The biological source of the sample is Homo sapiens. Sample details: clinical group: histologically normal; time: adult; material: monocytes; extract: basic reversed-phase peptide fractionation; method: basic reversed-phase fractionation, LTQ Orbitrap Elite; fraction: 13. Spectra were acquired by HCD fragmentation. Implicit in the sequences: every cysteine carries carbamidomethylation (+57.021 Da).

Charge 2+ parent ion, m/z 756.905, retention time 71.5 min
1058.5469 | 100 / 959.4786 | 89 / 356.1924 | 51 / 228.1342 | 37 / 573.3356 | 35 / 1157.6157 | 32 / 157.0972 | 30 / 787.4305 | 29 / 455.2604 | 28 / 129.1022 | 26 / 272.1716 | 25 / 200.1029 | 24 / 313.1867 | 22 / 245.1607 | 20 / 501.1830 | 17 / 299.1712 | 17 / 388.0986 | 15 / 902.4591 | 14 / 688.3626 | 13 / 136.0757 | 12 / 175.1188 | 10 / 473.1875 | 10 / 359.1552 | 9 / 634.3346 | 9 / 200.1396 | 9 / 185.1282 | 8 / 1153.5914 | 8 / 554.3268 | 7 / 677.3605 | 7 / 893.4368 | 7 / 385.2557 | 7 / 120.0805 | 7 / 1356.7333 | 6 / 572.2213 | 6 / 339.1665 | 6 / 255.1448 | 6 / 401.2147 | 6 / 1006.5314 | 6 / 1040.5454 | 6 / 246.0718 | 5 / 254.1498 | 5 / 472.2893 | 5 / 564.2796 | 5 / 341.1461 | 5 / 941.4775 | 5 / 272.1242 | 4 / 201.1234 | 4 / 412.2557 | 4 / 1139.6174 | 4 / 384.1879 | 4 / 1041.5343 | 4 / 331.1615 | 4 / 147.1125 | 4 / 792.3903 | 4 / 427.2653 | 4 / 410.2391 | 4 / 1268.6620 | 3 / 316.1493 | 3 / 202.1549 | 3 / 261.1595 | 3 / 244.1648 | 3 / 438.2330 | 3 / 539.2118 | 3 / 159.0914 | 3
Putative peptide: (carb)-LAQVVGDVDTSLPR
Chance of being right: 99%
Modifications: carbamylation on the N-terminus
Formula: C64H109N19O23
Protein's organism: Homo sapiens
Precursor neutral mass: 1511.795 Da
Ion assignments:
- y1+, 175.1188
- y2+, 272.1716
- y3+, 385.2557
- y4+, 472.2893
- y5+, 573.3356
- y6+, 688.3626
- y7+, 787.4305
- y8+, 902.4591
- y9+, 959.4786
- y10+, 1058.5469
- y11+, 1157.6157
- b1+, 157.0972
- b2+, 228.1342
- b3+, 356.1924
- b4+, 455.2604
- b5+, 554.3268
- y2-NH3+, 255.1448
- y10-H2O+, 1040.5454
- y12-H2O++, 634.3346
- b3-NH3+, 339.1665
- b4-NH3+, 438.2330
- a1+, 129.1022
- a2+, 200.1396
- a4+, 427.2653
- int. AQ, 200.1029
- int. SL, 201.1234
- int. VGD, 272.1242
- int. AQV, 299.1712
- int. VDT, 316.1493